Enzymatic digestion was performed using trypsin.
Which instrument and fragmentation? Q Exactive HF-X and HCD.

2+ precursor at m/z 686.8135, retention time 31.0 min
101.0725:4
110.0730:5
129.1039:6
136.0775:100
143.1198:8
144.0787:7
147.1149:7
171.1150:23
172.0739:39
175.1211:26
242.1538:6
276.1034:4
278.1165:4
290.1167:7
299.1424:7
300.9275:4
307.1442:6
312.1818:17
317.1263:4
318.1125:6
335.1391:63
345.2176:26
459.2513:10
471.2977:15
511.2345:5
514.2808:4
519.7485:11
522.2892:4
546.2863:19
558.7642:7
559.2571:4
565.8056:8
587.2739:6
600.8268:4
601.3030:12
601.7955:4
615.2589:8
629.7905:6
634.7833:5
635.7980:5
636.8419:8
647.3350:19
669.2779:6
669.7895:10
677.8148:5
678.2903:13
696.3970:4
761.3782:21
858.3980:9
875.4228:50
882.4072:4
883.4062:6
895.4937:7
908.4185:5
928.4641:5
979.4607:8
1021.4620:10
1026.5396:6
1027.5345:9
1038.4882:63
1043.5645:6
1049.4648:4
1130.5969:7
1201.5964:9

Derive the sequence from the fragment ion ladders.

With a charge of 2+, the precursor at m/z 686.8135 amounts to 1371.612 Da as a neutral molecule.

Reading from the C-terminal end, the y series starts at water plus a proton (19.018):
y1 175.1211: +156.1033 = R
y2 312.1818: +137.0607 = H
y3 459.2513: +147.0695 = F
y4 546.2863: +87.0350 = S
y5 647.3350: +101.0487 = T
y6 761.3782: +114.0432 = N
y7 875.4228: +114.0446 = N
y8 1038.4882: +163.0654 = Y
Remaining mass between the last y ion and MH+: 334.13 = a gap of unknown composition

b series (read from the N-terminus; start 1.007, a proton):
b2 172.0739: +171.0666 = a gap that fits G + N (order open)
b3 335.1391: +163.0652 = Y

From these steps alone: <171.0666>YYNNTSFHR.

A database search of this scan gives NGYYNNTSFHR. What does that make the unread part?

171.0666: NG, 171.064 by calculation
Whole peptide: calculated 1371.596 Da, measured 1371.612.

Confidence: 99%
Identified fragments: imm(Y) = 136.0775; y8 = 1038.4882; b3 = 335.1391; y7 = 875.4228; b2 = 172.0739; y1 = 175.1211; y6 = 761.3782; y4 = 546.2863; y5 = 647.3350; y2 = 312.1818; y8(2+) = 519.7485; y3 = 459.2513; y8-NH3 = 1021.4620; y7-NH3 = 858.3980; a2 = 144.0787; b3-NH3 = 318.1125; y10(2+) = 629.7905; a3 = 307.1442; y8-NH3(2+) = 511.2345; parent-H2O(2+) = 677.8148; imm(H) = 110.0730; internal YN = 278.1165; b3-H2O = 317.1263